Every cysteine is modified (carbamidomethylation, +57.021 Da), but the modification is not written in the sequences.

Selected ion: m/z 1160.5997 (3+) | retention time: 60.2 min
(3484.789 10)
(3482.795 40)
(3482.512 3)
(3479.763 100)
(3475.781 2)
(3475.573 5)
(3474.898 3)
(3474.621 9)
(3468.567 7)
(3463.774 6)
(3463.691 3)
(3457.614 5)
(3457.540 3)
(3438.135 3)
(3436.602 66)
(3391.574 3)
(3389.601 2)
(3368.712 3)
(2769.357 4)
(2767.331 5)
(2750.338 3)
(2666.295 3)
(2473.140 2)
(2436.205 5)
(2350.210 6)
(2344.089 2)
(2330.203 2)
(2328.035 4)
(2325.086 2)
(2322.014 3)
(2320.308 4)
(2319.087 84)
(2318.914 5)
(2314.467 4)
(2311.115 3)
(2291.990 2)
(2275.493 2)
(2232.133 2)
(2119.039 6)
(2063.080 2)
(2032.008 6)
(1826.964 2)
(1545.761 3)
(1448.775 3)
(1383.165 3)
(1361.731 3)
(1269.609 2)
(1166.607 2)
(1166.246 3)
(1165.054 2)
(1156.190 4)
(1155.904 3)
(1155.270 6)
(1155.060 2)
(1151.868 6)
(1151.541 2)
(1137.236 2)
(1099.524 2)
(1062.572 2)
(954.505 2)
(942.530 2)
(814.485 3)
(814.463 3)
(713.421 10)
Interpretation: INATKDILTDYLSPEFIQDMQTQTPEQIVK 0.90
Modified residues: none
Molecular formula: C154H247N37O52S
Calculated mass: 3478.7542 Da
Explained intensity: 31%
Source protein: MACPF domain-containing protein (D1632_02700, A0A3M7LDU7)
Position in protein: 164-193
Species: Chryseobacterium nematophagum
Observed mass: 3478.777 Da
Order not fixed by the main ion series: I1-Y11, P14-I17, D19-M20, Q21-T22, P25-K30
Explained peaks:
713.421  y6
814.463  y7
942.530  y8
1545.761  y13
2032.008  y17
2119.039  y18
2232.133  y19
1361.731  b12
1448.775  b13
2063.080  b18
1155.060  b20^2
1269.609  b22^2
2666.295  b23
2767.331  b24
2750.338  b24-NH3
3479.763  prec

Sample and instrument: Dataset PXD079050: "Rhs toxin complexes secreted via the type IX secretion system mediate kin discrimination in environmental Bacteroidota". Material from Chryseobacterium nematophagum was analysed. The sample: material: culture supernatant (secreted proteins); genotype: wild type; time: overnight culture; extract: TCA precipitation. Digestion of the proteins employed trypsin. Run on timsTOF HT.